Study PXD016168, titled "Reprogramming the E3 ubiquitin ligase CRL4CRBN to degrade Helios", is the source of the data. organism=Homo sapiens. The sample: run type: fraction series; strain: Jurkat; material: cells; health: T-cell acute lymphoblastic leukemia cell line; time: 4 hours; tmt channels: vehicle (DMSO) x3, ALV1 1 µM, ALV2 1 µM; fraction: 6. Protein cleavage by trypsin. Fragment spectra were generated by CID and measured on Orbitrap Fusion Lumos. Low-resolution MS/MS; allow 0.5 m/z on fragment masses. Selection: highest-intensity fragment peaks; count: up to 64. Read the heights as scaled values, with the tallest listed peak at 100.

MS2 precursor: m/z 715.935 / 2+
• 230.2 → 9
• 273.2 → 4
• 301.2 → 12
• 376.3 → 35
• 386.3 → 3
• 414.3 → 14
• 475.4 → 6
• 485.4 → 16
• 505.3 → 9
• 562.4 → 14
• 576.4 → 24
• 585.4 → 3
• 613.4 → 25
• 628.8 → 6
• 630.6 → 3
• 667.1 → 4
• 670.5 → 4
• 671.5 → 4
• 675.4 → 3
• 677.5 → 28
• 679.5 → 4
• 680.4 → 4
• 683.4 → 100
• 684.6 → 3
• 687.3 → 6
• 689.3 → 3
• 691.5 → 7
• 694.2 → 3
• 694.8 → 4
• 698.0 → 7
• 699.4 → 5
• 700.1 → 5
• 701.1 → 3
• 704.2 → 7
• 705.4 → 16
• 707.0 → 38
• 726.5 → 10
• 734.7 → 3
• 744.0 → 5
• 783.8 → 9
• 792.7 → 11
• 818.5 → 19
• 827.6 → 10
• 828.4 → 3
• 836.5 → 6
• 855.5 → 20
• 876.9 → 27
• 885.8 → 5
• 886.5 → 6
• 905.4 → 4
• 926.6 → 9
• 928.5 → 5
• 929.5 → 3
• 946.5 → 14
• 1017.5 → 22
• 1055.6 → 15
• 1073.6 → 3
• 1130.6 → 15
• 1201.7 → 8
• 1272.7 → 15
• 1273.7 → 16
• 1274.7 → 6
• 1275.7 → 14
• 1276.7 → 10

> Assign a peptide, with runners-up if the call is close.
[TMT6plex]-ALAQLEAEK[TMT6plex]
Confidence: 99%

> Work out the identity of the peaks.
273.2	a1
301.2	b1
376.3	y1
386.3	a2
414.3	b2
485.4	b3
505.3	y2
576.4	y3
585.4	a4
613.4	b4
687.3	y4-H2O
705.4	y4
707.0	prec-H2O++
726.5	b5
818.5	y5
827.6	a6
855.5	b6
926.6	b7
928.5	y6-H2O
946.5	y6
1017.5	y7
1055.6	b8
1130.6	y8

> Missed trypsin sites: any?
Zero missed sites.

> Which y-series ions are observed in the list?
y1, y2, y3, y4, y5, y6, y7 and y8.